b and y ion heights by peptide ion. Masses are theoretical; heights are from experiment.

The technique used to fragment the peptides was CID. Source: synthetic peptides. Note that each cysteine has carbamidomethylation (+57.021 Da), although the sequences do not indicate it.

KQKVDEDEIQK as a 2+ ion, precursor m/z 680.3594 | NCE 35
257.161: 10 (b2)
275.171: 5 (y2)
385.256: 4 (b3)
388.255: 8 (y3)
484.324: 6 (b4)
517.298: 29 (y4)
543.277: 3 (b9^2)
552.283: 8 (y9^2)
599.351: 23 (b5)
607.307: 100 (b10^2)
616.312: 39 (y10^2)
632.325: 17 (y5)
728.394: 8 (b6)
761.368: 26 (y6)
843.421: 33 (b7)
876.395: 36 (y7)
972.463: 14 (b8)
975.463: 33 (y8)
1085.547: 28 (b9)
1103.558: 47 (y9)
1213.606: 20 (b10)
1231.616: 11 (y10)

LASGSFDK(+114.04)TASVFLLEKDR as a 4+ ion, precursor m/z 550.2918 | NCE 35
185.128: 3 (b2)
460.764: 2 (y7^2)
507.619: 7 (y12^3)
510.298: 2 (y8^2)
511.251: 1 (b9^2)
553.814: 1 (y9^2)
589.332: 6 (y10^2)
590.286: 4 (b11^2)
594.984: 2 (y14^3)
623.995: 1 (y15^3)
639.856: 10 (y11^2)
643.002: 5 (y16^3)
660.367: 4 (y5)
672.013: 100 (y17^3)
678.309: 1 (b7)
695.692: 20 (y18^3)
920.520: 1 (y7)

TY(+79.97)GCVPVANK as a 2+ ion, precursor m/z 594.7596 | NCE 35
261.156: 4 (y2)
332.193: 9 (y3)
345.085: 23 (b2)
402.106: 5 (b3)
431.261: 2 (y4)
528.314: 100 (y5)
544.236: 3 (y9^2)
562.137: 13 (b4)
627.382: 11 (y6)
661.205: 30 (b5)
758.258: 1 (b6)
787.413: 5 (y7)
844.435: 43 (y8)
857.326: 7 (b7)
928.363: 5 (b8)
1042.406: 3 (b9)
1087.464: 1 (y9)